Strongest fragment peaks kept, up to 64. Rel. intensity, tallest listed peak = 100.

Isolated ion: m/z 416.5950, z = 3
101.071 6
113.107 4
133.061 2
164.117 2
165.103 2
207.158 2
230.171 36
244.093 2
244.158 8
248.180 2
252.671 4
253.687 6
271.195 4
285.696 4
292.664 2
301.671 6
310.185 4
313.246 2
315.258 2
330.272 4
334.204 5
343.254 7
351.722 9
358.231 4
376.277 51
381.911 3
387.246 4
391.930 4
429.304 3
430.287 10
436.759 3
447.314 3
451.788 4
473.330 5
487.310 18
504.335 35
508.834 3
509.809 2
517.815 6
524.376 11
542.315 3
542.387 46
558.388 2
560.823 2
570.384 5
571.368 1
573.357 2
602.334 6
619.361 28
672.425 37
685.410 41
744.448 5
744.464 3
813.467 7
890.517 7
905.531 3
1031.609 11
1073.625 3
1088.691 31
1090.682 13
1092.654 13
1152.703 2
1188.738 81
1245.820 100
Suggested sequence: EK[TMT6plex]SLGQK[TMT6plex]
Probability: 40%
Competing matches: [TMT6plex]-ISSNIQK[TMT6plex] (prob. 10%); another sequence or form (prob. 50%)
Peaks accounted for under the best match: 101.071 -> imm Q, 230.171 -> whole tag, 244.158 -> b2^2+, 252.671 -> y2^2+, 376.277 -> y1, 436.759 -> b6^2+, 487.310 -> b2, 504.335 -> y2, 744.448 -> b5

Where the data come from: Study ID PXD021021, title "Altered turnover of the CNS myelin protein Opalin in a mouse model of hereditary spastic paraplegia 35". Organism(s): Mus musculus. Sample conditions: material: brain myelin; mixed conditions: wild type and FA2H knockout at 6, 13 and 17 months. The proteins had been digested by trypsin. MS instrument: LTQ Orbitrap Velos. Fragment peaks have been charge-reduced to 1+ wherever their charge could be determined.